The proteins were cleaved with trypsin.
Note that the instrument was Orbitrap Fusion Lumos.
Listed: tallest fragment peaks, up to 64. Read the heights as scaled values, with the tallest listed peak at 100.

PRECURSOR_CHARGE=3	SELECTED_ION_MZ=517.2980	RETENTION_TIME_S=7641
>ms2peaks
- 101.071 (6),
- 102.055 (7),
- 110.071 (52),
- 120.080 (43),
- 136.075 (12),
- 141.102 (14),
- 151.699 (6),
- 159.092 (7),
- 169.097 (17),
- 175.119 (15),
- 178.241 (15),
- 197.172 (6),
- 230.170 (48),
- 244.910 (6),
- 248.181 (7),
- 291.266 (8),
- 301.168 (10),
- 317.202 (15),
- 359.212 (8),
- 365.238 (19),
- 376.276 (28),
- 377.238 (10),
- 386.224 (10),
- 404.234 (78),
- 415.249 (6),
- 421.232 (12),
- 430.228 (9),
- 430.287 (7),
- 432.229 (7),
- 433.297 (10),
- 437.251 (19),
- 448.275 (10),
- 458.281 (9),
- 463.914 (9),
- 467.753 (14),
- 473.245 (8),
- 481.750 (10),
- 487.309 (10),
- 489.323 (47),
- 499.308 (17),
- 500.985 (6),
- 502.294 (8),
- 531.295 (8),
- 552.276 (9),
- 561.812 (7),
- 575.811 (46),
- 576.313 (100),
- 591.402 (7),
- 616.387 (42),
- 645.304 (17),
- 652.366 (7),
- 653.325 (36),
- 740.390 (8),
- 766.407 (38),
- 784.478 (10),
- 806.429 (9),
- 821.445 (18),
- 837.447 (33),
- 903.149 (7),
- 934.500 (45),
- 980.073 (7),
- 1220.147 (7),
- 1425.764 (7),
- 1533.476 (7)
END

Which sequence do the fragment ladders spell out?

Precursor record: m/z 517.2980 | charge 3+ | neutral mass 1548.872 Da.

The y series goes from the C-terminus, and its starting value is water plus a proton (19.018):
y1 175.119: +156.101 = R
y3 437.251: +262.132 = possibly V + Y
y4 552.276: +115.025 = D
y5 653.325: +101.049 = T
y6 766.407: +113.082 = L/I
y7 837.447: +71.040 = A
y8 934.500: +97.053 = P
The whole peptide (MH+) lies 615.38 above the last y ion, matching an unread stretch

Start at 1.007 (a proton) and follow the b series from the N-terminus:
b1 317.202: +316.195 = S with the terminal +229.16
b2 404.234: +87.032 = S
b4 616.387: +212.153 = possibly L/I + V
b6 784.478: +168.091 = possibly A + P

These singly charged ions give only part of the sequence: (tmt)-SS[gap 212.153]PALTD[gap 262.132]R. L = Leu or Ile.

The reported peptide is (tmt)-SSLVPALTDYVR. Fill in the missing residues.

LV weighs 212.152, for the gap of 212.153.
YV weighs 262.132, for the gap of 262.132.
The peptide's calculated mass is 1548.871 Da.

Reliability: 99%
Peaks accounted for:
| m/z | ion |
|---|---|
| 175.119 | y1 +R |
| 437.251 | y3 +YV |
| 552.276 | y4 +D |
| 653.325 | y5 +T |
| 766.407 | y6 +L |
| 837.447 | y7 +A |
| 934.500 | y8 +P |
| 467.753 | y8²⁺ |
| 317.202 | b1 +(tmt)-S |
| 404.234 | b2 +S |
| 616.387 | b4 +LV |
| 784.478 | b6 +PA |
| 386.224 | b2-H2O |
| 499.308 | b3-H2O |
| 489.323 | a3 |
| 136.075 | Imm-Y |
| 230.170 | cleaved tag |